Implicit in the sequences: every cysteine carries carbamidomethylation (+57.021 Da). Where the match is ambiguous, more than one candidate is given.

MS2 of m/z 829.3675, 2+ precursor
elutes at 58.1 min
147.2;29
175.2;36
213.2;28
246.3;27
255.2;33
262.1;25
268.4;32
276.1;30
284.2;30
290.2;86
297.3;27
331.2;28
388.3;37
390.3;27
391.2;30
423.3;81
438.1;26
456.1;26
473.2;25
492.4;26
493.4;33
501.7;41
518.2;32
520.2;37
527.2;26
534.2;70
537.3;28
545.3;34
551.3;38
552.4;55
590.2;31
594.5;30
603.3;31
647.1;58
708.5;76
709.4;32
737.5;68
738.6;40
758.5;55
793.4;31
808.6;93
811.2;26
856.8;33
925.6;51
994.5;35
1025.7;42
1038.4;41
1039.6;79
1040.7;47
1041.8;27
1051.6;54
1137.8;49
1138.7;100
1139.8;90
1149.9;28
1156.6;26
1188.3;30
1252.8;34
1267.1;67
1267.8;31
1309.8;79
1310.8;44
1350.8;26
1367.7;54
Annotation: 147.2 y1, 276.1 y2, 423.3 y3, 551.3 y4, 737.5 y5, 808.6 y6, 994.5 y8, 1051.6 y9, 1138.7 y10, 1252.8 y11, 1309.8 y12, 520.2 b6, 331.2 b4-H2O, 388.3 b5-H2O, 492.4 a6, 738.6 y5 isotope, 1139.8 y10 isotope, 1310.8 y12 isotope
Best match: GGSM(ox)GNSGSVAWQFEK
Posterior probability: 0.99
Mods: oxidation on M4; Chemical formula: C70H104N20O25S; Error: +0.1 ppm; Backbone bonds with an ion: 11 of 15; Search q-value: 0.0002; Protein match: Probable transcriptional regulatory protein DR_2548 (DR_2548, Q9RRE4); Location: 123-138; Taxon: Deinococcus radiodurans; Residues whose order the peaks leave open: G1-M4, S9-V10

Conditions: Digest: trypsin. These are HCD spectra. The fragment scans are low resolution (about ±0.5 m/z).